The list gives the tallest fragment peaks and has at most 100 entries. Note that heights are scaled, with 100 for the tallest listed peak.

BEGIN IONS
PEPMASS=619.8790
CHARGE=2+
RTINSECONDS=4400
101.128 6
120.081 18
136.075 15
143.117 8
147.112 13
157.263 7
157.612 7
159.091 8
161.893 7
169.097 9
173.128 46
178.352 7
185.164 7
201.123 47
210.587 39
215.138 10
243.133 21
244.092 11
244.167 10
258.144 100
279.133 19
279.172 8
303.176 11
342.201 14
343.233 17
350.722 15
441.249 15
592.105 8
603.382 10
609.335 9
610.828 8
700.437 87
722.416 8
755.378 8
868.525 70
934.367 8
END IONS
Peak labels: 147.11 (y1 +K), 603.38 (y5), 700.44 (y6 +P), 350.72 (y6++), 868.53 (y8 +PA), 201.12 (b2 +SL), 258.14 (b3 +G), 173.13 (a2), 169.10 (int PA), 441.25 (int PPFV), 609.34 (int PAPPFV), 120.08 (F immonium)
Assignment: SLGLPAPPFVLK
Posterior probability: 90%
PTMs: none | Calculated mass: 1237.7434 Da | Mass error: +0.0 ppm | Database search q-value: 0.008 | Source protein: Uncharacterized protein LOC116301732 isoform X1 (LOC116301732, A0A6P8IIQ9) | Position in protein: 502-513 | Neutral mass: 1237.743 Da

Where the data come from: Sample from Actinia fragacea. Conditions of this sample: material: nematocysts; extract: SDT buffer protein extract, trypsin digest. Proteins were subjected to digestion with trypsin. Spectrometer: Q Exactive HF.